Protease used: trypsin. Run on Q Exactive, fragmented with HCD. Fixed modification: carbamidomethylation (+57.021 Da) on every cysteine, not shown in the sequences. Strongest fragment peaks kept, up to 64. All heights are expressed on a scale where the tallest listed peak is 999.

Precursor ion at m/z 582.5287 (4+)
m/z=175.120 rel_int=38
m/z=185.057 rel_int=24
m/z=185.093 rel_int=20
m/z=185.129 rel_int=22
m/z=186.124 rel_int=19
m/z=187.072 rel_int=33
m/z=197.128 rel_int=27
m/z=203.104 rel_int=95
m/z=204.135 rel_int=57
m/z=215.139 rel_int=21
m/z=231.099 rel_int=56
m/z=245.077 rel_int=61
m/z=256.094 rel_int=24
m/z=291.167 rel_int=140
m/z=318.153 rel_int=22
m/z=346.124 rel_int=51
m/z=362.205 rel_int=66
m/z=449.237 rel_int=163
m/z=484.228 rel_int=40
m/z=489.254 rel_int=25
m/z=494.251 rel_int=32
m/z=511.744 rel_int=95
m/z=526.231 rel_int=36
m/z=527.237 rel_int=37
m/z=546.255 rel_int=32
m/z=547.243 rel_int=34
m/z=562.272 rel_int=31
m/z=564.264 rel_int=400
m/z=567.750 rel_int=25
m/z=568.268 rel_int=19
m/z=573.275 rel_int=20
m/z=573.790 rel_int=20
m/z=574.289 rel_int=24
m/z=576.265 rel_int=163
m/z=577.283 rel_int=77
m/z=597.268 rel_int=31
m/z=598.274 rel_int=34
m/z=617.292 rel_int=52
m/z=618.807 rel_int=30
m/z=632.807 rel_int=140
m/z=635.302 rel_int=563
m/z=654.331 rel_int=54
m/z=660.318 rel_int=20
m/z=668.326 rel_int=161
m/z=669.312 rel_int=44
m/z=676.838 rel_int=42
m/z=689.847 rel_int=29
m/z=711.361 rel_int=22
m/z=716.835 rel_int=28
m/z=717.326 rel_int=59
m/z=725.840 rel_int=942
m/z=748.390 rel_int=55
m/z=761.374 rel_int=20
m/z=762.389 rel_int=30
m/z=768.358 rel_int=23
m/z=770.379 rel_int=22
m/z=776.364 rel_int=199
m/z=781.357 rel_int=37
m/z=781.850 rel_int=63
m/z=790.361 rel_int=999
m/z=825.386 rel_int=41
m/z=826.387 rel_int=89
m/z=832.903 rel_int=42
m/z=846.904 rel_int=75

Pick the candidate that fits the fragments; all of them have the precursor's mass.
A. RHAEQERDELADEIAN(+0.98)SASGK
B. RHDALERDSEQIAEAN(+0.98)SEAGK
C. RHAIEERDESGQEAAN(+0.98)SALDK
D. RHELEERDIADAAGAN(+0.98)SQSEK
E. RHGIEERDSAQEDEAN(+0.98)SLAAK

A

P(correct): 99%
Fragment matches:
y2	204.135
y3	291.167
y4	362.205
y5	449.237
y6	564.264
y7	635.302
y7²⁺	318.153
y8	748.390
b4	494.251
b8²⁺	511.744
b9²⁺	576.265
b10²⁺	632.807
b11²⁺	668.326
b12²⁺	725.840
b12³⁺	484.228
b13²⁺	790.361
b14²⁺	846.904
y2-H2O	186.124
y6-H2O	546.255
y6-NH3	547.243
y7-H2O	617.292
b9-NH3²⁺	567.750
b12-H2O²⁺	716.835
b12-NH3²⁺	717.326
b13-H2O²⁺	781.357
b13-NH3²⁺	781.850
LA internal	185.129
AD internal	187.072
DE internal	245.077